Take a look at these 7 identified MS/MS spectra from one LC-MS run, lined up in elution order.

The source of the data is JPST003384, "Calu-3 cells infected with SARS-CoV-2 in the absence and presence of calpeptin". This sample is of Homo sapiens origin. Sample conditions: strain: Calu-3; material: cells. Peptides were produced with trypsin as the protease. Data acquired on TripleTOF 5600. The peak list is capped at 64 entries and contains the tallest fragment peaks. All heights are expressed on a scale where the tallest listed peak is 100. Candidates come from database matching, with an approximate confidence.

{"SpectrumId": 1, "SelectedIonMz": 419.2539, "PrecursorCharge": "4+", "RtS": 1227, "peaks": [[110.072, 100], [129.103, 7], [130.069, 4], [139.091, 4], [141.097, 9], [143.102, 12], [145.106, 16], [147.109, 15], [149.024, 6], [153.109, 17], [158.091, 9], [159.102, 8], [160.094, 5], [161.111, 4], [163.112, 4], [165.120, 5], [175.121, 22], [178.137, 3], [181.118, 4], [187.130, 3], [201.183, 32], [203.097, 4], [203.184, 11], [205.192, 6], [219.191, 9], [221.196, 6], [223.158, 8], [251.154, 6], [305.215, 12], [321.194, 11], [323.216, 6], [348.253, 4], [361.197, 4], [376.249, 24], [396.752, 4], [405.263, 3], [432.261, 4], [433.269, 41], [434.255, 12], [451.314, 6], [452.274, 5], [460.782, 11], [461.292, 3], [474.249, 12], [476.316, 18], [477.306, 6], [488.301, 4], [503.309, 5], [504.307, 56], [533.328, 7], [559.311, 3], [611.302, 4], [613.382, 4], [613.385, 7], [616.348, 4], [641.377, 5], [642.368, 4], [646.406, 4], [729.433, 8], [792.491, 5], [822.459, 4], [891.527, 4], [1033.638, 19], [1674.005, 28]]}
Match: (+304.21)-AGAHLQGGAK(+304.21)R (0.99)
Molecular formula: C58[13C]14H124N24[15N]2O19; Bond coverage: 7 of 10; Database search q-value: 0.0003; Neutral mass: 1672.986 Da
Ion assignments: imm(H) = 110.072, y(1)-NH3 = 158.091, y(1) = 175.121, intact tag = 305.215, a(1) = 348.253, b(1) = 376.249, y(5) 2+ = 396.752, b(2) = 433.269, y(6) 2+ = 460.782, a(3) = 476.316, b(3) = 504.307, y(5) = 792.491, y(7) = 1033.638, parent = 1674.005

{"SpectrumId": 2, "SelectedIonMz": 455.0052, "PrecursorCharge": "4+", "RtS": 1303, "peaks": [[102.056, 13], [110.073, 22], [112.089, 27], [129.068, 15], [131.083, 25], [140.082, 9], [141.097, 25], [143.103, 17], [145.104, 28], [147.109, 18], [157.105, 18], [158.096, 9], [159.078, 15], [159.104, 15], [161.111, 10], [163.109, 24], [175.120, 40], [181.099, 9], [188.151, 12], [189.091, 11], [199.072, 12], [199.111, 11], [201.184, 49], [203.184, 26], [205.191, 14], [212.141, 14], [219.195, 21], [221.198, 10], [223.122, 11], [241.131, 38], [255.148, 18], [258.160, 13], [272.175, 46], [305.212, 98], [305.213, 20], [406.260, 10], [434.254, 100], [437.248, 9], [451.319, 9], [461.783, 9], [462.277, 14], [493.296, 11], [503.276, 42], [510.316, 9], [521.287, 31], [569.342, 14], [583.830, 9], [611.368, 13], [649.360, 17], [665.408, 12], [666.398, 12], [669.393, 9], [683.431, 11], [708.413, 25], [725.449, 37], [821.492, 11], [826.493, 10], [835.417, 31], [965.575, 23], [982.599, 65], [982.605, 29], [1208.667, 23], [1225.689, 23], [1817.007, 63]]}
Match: (+304.21)-ESAGADTRPTVRPR (0.99)
Molecular formula: C68[13C]7H129N26[15N]O25; Bond coverage: 8 of 13; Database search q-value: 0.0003; Neutral mass: 1815.992 Da
Ion assignments: imm(E) = 102.056, imm(R-NH3) = 112.089, y(1)-NH3 = 158.096, y(1) = 175.120, y(2)-NH3 = 255.148, y(2) = 272.175, intact tag = 305.213, a(1) = 406.260, b(1) = 434.254, a(2) = 493.296, b(2)-H2O = 503.276, y(4)-NH3 = 510.316, b(2) = 521.287, y(5)-NH3 = 611.368, b(4) = 649.360, y(6)-NH3 = 708.413, y(6) = 725.449, b(6) = 835.417, y(8)-NH3 = 965.575, y(8) = 982.599, y(11)-NH3 = 1208.667, y(11) = 1225.689, parent = 1817.007

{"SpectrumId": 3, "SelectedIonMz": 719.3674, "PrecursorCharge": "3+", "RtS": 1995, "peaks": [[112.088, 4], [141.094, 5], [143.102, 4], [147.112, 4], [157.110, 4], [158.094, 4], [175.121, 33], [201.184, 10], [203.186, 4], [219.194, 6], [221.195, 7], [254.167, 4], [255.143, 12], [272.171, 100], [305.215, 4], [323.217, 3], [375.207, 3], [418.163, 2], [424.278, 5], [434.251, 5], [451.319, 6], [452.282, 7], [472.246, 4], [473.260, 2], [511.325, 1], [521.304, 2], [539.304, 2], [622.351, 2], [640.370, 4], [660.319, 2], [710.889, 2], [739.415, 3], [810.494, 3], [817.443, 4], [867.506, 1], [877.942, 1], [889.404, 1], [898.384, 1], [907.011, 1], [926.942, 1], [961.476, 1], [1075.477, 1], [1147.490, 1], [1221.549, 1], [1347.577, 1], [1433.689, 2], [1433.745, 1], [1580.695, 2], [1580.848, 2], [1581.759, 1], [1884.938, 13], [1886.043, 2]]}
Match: (+304.21)-FSTVAGESGSADTVRDPR (0.90)
Molecular formula: C83[13C]7H146N27[15N]O33; Bond coverage: 6 of 17; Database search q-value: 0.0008; Neutral mass: 2155.080 Da
Ion assignments: imm(R-NH3) = 112.088, y(1)-H2O = 157.110, y(1)-NH3 = 158.094, y(1) = 175.121, y(2)-NH3 = 255.143, y(2) = 272.171, intact tag = 305.215, a(1) = 424.278, b(1) = 452.282, a(2) = 511.325, b(2)-H2O = 521.304, b(2) = 539.304, b(3)-H2O = 622.351, b(3) = 640.370, b(4) = 739.415, b(16) = 1884.938

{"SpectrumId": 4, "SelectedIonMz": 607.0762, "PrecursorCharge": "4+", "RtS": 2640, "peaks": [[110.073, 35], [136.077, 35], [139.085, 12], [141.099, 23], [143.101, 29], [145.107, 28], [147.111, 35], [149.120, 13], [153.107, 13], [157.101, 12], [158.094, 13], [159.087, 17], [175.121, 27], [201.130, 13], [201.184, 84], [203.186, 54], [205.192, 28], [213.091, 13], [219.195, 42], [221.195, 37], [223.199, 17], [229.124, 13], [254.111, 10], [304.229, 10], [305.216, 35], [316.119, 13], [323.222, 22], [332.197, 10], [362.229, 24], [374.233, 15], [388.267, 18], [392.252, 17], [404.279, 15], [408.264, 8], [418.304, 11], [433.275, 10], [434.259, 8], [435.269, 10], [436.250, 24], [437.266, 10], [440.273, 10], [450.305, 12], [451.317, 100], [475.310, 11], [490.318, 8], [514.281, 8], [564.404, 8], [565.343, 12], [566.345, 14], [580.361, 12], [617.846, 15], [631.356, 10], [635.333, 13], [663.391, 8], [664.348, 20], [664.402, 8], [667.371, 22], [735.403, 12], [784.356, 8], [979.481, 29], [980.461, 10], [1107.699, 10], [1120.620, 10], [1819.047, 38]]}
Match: (+304.21)-MLDAEDIVNTARPDEK(+304.21) (0.99)
Molecular formula: C89[13C]14H173N27[15N]2O35S; Bond coverage: 8 of 15; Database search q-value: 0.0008; Neutral mass: 2424.276 Da
Ion assignments: a(1) = 408.264, b(1) = 436.250, y(1) = 451.317, y(2) = 580.361, y(8) 2+ = 617.846, y(9) 2+ = 667.371, b(4) = 735.403, b(6) = 979.481, y(7) = 1120.620

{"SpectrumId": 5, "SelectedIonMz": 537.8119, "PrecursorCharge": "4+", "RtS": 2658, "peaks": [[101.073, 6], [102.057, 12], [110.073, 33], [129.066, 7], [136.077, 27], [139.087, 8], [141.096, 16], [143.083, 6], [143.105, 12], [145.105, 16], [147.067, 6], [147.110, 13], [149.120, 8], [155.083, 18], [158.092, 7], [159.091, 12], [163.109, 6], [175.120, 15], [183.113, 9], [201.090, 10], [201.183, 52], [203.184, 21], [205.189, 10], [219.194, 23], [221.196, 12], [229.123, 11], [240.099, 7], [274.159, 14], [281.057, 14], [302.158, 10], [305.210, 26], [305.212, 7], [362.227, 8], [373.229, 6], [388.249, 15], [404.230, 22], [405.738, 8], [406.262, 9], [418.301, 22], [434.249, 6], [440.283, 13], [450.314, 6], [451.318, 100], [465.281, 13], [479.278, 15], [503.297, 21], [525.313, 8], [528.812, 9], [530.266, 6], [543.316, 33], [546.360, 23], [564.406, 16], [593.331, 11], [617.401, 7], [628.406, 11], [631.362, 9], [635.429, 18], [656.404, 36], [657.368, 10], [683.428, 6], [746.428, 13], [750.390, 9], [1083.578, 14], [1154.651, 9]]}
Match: (+304.21)-THLPGFVEQAEALK(+304.21) (0.99)
Molecular formula: C84[13C]14H158N24[15N]2O27; Bond coverage: 11 of 13; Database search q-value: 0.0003; Neutral mass: 2147.218 Da
Ion assignments: imm(E) = 102.057, imm(H) = 110.073, intact tag = 305.212, b(5) 2+ = 405.738, b(1) = 406.262, y(1) = 451.318, b(6) 2+ = 479.278, b(2)-H2O = 525.313, b(7) 2+ = 528.812, b(2) = 543.316, y(2) = 564.406, b(8) 2+ = 593.331, a(3) = 628.406, y(3) = 635.429, b(3) = 656.404, b(9) 2+ = 657.368

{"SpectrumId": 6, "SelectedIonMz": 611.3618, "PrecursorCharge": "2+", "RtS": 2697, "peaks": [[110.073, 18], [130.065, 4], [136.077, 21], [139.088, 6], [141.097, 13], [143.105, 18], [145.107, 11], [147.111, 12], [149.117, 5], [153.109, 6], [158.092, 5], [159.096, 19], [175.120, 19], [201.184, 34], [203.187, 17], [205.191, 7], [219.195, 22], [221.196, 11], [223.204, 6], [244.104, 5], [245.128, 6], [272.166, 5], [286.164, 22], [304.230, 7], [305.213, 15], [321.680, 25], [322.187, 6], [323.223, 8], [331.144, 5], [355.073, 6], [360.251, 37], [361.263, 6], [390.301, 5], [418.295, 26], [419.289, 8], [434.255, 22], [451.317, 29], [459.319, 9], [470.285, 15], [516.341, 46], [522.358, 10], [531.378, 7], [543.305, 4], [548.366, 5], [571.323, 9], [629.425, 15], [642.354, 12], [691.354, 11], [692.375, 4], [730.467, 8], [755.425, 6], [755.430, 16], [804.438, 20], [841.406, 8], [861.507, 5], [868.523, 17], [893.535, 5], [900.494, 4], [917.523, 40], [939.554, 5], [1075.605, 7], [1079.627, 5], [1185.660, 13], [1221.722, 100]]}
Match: (+304.21)-LISGWVSR (0.90)
Molecular formula: C49[13C]7H92N15[15N]O14; Bond coverage: 4 of 7; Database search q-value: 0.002; Neutral mass: 1220.709 Da
Ion assignments: y(1)-NH3 = 158.092, y(1) = 175.120, y(2)-NH3 = 245.128, intact tag = 305.213, a(1) = 390.301, b(1) = 418.295, b(2) = 531.378, y(6) = 691.354, y(7) = 804.438, b(5) = 861.507, parent = 1221.722

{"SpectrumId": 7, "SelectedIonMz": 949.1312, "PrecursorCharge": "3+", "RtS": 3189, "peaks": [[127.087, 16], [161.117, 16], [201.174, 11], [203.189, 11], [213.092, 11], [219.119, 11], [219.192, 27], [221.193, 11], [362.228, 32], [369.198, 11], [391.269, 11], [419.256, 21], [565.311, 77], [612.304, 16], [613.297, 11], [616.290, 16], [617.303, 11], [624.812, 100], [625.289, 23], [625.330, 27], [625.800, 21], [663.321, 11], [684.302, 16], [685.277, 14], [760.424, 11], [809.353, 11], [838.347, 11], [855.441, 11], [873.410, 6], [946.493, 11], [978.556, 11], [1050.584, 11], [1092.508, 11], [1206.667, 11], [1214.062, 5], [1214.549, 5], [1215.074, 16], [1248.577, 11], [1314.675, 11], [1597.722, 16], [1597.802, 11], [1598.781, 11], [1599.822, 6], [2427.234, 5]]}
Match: (+304.21)-GGPPFAFVEFEDPRDAEDAVYGR (0.90)
Molecular formula: C122[13C]7H185N32[15N]O40; Bond coverage: 6 of 22; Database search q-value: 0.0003; Neutral mass: 2844.372 Da
Ion assignments: b(1) = 362.228, b(2) = 419.256, y(5) = 565.311, y(11)-NH3 2+ = 616.290, y(11) 2+ = 624.812, y(6)-NH3 = 663.321, b(5) = 760.424, b(9) = 1206.667, y(21) 2+ = 1214.062, y(11) = 1248.577, b(12) = 1597.802